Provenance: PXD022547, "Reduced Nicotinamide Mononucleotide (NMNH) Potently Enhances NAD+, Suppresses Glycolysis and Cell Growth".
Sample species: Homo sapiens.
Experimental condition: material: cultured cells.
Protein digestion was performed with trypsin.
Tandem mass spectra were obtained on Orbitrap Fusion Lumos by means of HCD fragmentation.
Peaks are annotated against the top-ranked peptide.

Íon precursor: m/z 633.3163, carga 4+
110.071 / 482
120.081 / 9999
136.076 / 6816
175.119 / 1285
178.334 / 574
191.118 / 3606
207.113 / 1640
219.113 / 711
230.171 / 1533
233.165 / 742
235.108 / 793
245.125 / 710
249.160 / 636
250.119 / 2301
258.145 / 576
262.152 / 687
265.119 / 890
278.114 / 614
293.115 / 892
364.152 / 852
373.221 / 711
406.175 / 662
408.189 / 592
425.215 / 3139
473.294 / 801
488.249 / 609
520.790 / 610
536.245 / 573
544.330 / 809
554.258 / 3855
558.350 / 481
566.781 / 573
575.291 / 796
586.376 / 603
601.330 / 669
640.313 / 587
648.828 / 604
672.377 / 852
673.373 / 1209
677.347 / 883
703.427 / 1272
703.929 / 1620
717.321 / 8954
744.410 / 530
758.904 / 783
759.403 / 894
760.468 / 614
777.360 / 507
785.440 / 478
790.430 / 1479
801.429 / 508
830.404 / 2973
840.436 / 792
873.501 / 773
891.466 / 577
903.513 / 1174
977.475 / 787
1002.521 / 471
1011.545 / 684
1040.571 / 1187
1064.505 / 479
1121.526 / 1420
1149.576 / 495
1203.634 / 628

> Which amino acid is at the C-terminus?
Arginine, i.e. R.

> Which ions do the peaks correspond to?
y1 +R at 175.119; y2 +S at 262.152; y3 +Y at 425.215; y4 +E at 554.258; y5 +Y at 717.321; y6 +L at 830.404; y7 +F at 977.475; y8 +S at 1064.505; y9 +G at 1121.526; b2 +NY at 278.114; b3 +Q at 406.175; b8 at 1149.576; b8 2+ at 575.291; b9 2+ +F at 648.828; y2-NH3 at 245.125; y3-NH3 at 408.189; y4-H2O at 536.245; b8-NH3 2+ at 566.781; b9-NH3 2+ at 640.313; a2 at 250.119; int. AF-CO at 191.118; int. SF-CO at 207.113; int. AF at 219.113; int. SF at 235.108; int. LGS at 258.145; int. YE-CO at 265.119; int. YE at 293.115; int. K(tmt)D at 473.294; int. AK(tmt)D at 544.330; int. EAK(tmt) at 558.350; int. EAK(tmt)D at 673.373; F immonium at 120.081; Y immonium at 136.076; tag ion at 230.171

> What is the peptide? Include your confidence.
NYQEAK(tmt)DAFLGSFLYEYSR
Match probability: 99%

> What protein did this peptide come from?
Albumin (ALB, P02769, Bos taurus), residues 341 to 359.

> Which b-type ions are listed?
b2, b3, b8 and b9.